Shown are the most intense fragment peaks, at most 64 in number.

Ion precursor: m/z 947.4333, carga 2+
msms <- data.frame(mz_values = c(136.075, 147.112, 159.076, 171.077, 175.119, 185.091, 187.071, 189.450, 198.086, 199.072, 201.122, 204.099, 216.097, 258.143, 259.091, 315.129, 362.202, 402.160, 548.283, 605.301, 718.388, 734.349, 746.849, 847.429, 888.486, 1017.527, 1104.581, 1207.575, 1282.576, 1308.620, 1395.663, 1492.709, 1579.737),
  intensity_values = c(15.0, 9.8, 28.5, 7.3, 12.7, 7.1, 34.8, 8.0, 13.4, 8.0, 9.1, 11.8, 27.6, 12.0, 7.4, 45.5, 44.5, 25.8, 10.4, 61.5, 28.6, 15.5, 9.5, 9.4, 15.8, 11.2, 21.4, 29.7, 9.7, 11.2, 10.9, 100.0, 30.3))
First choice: DAQSPSTCSEGLLGWSQK
Probability correct: 0.99
Elemental formula: C79H124N22O30S
Calculated monoisotopic mass: 1892.8574 Da
Precursor mass error: -2.8 ppm
Intensity explained: 84%
Order not fixed by the main ion series: D1-A2, G11-L12, S16-Q17
Marked peaks:
* 147.112 = y_1
* 159.076 = a_2
* 185.091 = internal-SP
* 187.071 = b_2
* 198.086 = internal-QS-18
* 216.097 = internal-QS
* 258.143 = y_2-17
* 315.129 = b_3
* 362.202 = y_3
* 402.160 = b_4
* 548.283 = y_4
* 605.301 = y_5
* 718.388 = y_6
* 746.849 = y_14^2
* 888.486 = y_8
* 1017.527 = y_9
* 1104.581 = y_10
* 1207.575 = y_11
* 1308.620 = y_12
* 1395.663 = y_13
* 1492.709 = y_14
* 1579.737 = y_15

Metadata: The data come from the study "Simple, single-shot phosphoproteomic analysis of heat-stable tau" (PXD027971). The study's record names Macaca mulatta and Rattus norvegicus. Sample conditions: material: dorsolateral prefrontal cortex; time: 25.3 years of age; age group: aged; extract: heat-stable fraction, total lysate (unenriched). Digested with trypsin. These spectra were measured on Q Exactive.